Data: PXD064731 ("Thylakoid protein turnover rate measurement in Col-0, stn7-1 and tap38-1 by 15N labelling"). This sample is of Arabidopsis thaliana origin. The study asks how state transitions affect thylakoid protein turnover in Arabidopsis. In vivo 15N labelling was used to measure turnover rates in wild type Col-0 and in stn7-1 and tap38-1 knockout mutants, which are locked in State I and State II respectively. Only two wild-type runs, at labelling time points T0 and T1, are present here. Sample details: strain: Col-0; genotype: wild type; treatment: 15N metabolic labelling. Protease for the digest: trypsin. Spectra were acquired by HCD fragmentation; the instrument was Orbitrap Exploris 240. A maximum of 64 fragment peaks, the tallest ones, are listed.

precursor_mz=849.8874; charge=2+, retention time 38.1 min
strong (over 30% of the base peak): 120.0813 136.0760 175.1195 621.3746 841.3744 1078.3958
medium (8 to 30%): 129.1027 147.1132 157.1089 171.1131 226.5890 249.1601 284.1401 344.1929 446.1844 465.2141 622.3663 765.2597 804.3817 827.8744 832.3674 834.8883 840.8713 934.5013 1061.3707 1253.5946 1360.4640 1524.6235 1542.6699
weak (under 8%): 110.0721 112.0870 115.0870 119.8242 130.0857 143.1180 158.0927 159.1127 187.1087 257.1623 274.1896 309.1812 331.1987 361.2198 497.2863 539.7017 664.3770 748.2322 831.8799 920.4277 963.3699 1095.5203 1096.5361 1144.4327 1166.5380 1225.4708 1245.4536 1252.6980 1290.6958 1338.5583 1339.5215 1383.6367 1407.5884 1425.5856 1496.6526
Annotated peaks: none made
Assignment: no peptide assigned
Precursor neutral mass: 1697.760 Da